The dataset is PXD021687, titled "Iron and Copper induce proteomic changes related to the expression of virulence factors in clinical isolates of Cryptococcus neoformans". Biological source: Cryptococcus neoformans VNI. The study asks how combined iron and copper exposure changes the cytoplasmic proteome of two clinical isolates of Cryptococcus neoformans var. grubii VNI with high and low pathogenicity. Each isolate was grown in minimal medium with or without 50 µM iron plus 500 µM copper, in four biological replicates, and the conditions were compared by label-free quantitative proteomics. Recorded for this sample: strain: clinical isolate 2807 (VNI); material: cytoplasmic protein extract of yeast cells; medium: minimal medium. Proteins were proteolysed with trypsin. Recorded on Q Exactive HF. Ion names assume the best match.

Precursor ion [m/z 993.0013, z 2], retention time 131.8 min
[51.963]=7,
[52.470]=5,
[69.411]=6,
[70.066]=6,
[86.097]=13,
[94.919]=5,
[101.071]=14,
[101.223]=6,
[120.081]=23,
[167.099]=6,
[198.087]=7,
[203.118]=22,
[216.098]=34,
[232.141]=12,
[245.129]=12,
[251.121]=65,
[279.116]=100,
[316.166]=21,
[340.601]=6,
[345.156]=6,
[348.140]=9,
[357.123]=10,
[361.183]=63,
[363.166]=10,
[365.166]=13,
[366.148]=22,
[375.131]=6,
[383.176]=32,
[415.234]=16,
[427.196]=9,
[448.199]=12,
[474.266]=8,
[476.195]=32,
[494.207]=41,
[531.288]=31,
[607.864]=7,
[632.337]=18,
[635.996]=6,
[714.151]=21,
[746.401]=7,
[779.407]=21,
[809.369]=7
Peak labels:
y2	232.141
y3	361.183
y4	474.266
y5	531.288
y6	632.337
y7	779.407
y14^2+	746.401
b2	279.116
b3	366.148
b4	494.207
b7	809.369
b3-H2O	348.140
b4-H2O	476.195
a2	251.121
internal SQ-H2O	198.087
internal SQ	216.098
internal PF	245.129
internal PFA	316.166
internal PFAV	415.234
immonium P	70.066
immonium L/I	86.097
immonium Q	101.071
immonium F	120.081
First choice: FMSQPFAVAQVFTGIEGR
Chance of being right: 99%
Not ruled out: none in contention
PTMs: none | Elemental formula: C91H137N23O25S | Mass error: +0.2 ppm | Explained intensity: 75% | Protein match: ATP synthase subunit beta (CNAG_05918, J9VPP7) | Organism: Cryptococcus neoformans | Order not shown by the fragments: F1-M2, P5-A7, V8-V11, G17-R18